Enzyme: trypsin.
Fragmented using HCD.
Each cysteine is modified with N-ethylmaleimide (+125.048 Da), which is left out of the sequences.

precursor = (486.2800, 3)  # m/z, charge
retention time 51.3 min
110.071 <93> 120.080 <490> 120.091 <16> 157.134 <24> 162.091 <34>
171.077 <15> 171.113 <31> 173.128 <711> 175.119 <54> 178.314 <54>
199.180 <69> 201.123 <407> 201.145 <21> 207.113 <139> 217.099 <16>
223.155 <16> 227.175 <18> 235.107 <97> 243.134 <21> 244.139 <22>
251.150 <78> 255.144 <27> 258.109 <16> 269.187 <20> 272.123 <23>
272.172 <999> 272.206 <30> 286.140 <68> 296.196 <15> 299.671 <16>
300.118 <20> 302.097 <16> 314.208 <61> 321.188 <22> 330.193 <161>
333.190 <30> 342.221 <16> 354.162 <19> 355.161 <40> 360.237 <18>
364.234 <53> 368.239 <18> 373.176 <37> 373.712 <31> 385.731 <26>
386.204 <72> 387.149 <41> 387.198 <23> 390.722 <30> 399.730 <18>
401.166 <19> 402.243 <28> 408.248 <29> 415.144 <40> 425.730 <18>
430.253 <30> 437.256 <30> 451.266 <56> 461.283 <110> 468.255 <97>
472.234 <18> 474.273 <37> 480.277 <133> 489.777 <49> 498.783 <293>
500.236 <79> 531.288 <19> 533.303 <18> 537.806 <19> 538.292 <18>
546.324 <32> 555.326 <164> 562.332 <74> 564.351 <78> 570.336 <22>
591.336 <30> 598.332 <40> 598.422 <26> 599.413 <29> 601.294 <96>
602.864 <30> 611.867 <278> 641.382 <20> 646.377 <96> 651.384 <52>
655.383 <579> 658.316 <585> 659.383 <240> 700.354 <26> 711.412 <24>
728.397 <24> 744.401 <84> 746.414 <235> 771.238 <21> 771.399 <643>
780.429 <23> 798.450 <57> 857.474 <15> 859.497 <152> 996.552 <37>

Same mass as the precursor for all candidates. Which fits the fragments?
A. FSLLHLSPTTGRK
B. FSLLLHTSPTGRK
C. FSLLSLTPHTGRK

Answer: A, FSLLHLSPTTGRK.

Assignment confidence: very strong
Labelled peaks:
y3+ +GRK	360.237
y5+ +TT	562.332
y6+ +P	659.383
y6++	330.193
y7+ +S	746.414
y7++	373.712
y8+ +L	859.497
y8++	430.253
y10++ +LH	555.326
y11++ +L	611.867
y11+++	408.248
y12++ +S	655.383
y12+++	437.256
b2+ +FS	235.107
b4+ +LL	461.283
b5+ +H	598.332
b5++	299.671
b6+ +L	711.412
b7+ +S	798.450
b7++	399.730
b9+ +PT	996.552
b9++	498.783
y6-H2O+	641.382
y6-H2O++	321.188
y7-H2O+	728.397
y10-H2O++	546.324
y11-H2O++	602.864
y12-H2O++	646.377
b2-H2O+	217.099
b7-H2O++	390.722
b9-H2O++	489.777
a2+	207.113
a5+	570.336
precursor-H2O+++	480.277
internal SL-CO	173.128
internal LL-CO	199.180
internal SL	201.123
internal LH-CO	223.155
internal LL	227.175
internal LH	251.150
internal SPT	286.140
internal SLL-H2O	296.196
internal SLL	314.208
internal LLH	364.234
internal SLLH	451.266
imm H	110.071
imm F	120.080